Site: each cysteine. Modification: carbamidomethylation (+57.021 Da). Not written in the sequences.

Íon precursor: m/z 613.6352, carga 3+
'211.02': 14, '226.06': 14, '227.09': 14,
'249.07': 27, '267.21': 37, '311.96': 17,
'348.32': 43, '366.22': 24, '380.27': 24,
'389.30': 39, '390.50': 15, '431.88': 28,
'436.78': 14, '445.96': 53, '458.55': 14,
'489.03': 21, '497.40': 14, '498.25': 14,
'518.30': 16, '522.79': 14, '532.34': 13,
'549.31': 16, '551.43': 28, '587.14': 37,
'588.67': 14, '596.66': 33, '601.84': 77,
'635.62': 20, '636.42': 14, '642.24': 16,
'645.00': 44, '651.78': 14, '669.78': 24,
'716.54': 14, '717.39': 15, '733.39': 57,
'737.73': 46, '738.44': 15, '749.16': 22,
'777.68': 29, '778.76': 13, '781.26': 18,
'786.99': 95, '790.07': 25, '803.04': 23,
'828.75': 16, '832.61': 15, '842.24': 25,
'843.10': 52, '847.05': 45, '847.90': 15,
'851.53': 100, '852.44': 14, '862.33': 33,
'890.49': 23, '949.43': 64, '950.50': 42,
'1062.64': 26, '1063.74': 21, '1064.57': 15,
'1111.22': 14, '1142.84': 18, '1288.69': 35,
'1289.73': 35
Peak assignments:
- y4, 389.30
- y5, 518.30
- y7, 733.39
- y8, 862.33
- y8++, 431.88
- y9, 949.43
- y10, 1062.64
- y11++, 596.66
- y12, 1288.69
- y12++, 645.00
- y14++, 737.73
- y15++, 786.99
- y16++, 851.53
- b2, 267.21
- b3, 366.22
- b5, 551.43
- b8, 890.49
- b8++, 445.96
- b15++, 790.07
- b16++, 847.05
- b3-H2O, 348.32
- b8-H2O++, 436.78
- b11-H2O++, 601.84
- y9 isotope, 950.50
- y10 isotope, 1063.74
- y12 isotope, 1289.73
Candidates:
- HEVGKPEISENTEGANK (firm, 99%)
Formula: C76H123N23O30
Theoretical neutral mass: 1837.8806 Da
Precursor error: +1.7 ppm
Explained intensity: 61%
Source protein: LIM domain and actin binding 1 (LIMA1, A0A8C0PHB9)
Protein positions: 170-186
Taxon: Canis lupus
Measured neutral mass: 1837.884 Da

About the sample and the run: Organism: Canis lupus familiaris. Conditions of this sample: strain: MDCK; material: extracellular vesicles from conditioned medium; medium: MEM with 5% exosome-depleted FBS; extract: ultracentrifugation pellet, tryptic digest. The protease here was trypsin. Mass spectrometer used: LTQ Orbitrap Elite. Low-resolution MS/MS; allow 0.5 m/z on fragment masses.